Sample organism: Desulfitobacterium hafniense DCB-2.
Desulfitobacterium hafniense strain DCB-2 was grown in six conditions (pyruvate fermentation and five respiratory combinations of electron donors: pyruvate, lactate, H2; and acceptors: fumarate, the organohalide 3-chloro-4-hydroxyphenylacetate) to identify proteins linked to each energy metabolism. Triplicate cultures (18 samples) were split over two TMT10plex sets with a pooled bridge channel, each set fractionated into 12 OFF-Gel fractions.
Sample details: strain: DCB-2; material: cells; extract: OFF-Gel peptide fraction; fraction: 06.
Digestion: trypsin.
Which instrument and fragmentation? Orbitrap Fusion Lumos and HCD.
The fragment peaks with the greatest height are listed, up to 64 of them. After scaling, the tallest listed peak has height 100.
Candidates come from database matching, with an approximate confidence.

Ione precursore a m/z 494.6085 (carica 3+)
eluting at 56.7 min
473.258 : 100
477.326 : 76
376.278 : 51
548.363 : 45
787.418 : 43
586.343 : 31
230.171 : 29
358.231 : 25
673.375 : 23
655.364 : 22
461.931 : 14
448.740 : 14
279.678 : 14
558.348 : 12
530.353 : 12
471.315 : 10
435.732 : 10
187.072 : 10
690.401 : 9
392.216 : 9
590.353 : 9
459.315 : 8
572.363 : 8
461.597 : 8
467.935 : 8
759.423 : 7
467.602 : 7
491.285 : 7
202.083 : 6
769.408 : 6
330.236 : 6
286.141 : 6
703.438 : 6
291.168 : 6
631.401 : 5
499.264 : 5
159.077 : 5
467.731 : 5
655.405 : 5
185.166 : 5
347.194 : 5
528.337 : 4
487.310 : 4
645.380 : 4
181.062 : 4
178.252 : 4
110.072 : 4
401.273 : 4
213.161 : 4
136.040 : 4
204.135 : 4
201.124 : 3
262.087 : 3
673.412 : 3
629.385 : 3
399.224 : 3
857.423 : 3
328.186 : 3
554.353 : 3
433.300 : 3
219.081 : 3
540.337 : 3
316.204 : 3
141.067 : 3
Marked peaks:
376.278 y1+
477.326 y2+
548.363 y3+
448.740 y6++
358.231 b1+
473.258 b2+
586.343 b3+
673.375 b4+
787.418 b5+
459.315 y2-H2O+
530.353 y3-H2O+
631.401 y4-CH4SO+
655.364 b4-H2O+
769.408 b5-H2O+
330.236 a1+
558.348 a3+
645.380 a4+
759.423 a5+
201.124 internal IS
202.083 internal SN
219.081 internal M(ox)A
262.087 internal NM(ox)
230.171 whole tag
Best candidate: (tmt)-QDISNM(ox)ATK(tmt)
Conf.: secure
Matched intensity: 70%
From protein: Uncharacterized protein (Dhaf_4448, B8FVQ1)
Residues: 27-35
Neutral mass: 1480.804 Da
Residues the ladder does not order: none